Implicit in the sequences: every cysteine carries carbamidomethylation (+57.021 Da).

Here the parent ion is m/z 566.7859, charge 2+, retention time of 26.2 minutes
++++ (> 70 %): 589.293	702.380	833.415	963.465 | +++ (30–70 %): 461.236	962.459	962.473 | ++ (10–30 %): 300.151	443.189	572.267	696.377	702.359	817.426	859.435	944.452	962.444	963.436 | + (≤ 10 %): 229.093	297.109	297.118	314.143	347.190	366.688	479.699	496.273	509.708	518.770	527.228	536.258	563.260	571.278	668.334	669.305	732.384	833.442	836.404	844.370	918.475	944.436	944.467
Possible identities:
* AVEMIQNAEK [99%]
PTMs: none
Calculated mass: 1131.5594 Da
Error: -1.9 ppm
Explained intensity: 54%
Bond coverage: 6 of 9
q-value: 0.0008
Protein: 1-deoxy-D-xylulose-5-phosphate synthase (NEF87_004248, A0ABY6HWR4)
Protein positions: 293-302
Taxon: Candidatus Lokiarchaeum
Neutral mass: 1131.557 Da
Fragment assignments:
* 300.151 = b3
* 314.143 = internal-QNA
* 347.190 = y3
* 443.189 = internal-QNAE
* 461.236 = y4
* 571.278 = y5-H2O
* 572.267 = y5-NH3
* 589.293 = y5
* 702.380 = y6
* 833.415 = y7
* 944.452 = y8-H2O
* 962.459 = y8

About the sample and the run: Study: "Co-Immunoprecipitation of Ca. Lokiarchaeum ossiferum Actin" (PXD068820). This sample is of Candidatus Lokiarchaeum ossiferum origin. Experimental condition: material: formaldehyde-crosslinked cell lysate; treatment: IgG beads (control); extract: immunoprecipitation, on-bead digest. Proteolytic enzyme: trypsin. Mass spectrometer used: timsTOF HT.